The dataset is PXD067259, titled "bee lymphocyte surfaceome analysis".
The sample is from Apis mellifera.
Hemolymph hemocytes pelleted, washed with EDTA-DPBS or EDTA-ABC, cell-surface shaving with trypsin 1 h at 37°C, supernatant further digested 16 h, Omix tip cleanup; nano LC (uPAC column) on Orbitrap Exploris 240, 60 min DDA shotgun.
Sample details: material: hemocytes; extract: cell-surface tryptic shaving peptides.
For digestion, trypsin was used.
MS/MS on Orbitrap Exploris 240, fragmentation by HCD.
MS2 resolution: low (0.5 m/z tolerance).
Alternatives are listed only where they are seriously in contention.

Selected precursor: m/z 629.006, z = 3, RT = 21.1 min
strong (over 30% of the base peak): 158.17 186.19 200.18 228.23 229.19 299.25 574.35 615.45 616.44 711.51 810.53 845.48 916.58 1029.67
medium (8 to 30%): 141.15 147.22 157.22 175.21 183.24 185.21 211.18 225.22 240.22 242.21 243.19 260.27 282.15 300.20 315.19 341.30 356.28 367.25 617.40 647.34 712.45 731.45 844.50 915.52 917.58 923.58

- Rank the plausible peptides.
  NAIQNLNGHIVHGQEIK
Assignment confidence: 99%

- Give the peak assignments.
  147.22 [y1], 158.17 [a2], 186.19 [b2], 242.21 [y2-H2O], 243.19 [y2-NH3], 260.27 [y2], 282.15 [b3-NH3], 299.25 [b3], 356.28 [y6^2], 574.35 [y5], 616.44 [y11^2], 647.34 [b12-H2O^2], 711.51 [y6], 712.45 [y6+i], 810.53 [y7], 923.58 [y8]

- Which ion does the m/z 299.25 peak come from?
  The peak at m/z 299.25 belongs to b3, i.e. the first 3 residues (NAI), charge 1+.

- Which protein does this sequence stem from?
  RNA-binding protein lark isoform X1 (LOC551446, A0A7M7SRP1), residues 58 to 74.

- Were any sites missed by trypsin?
  No, none.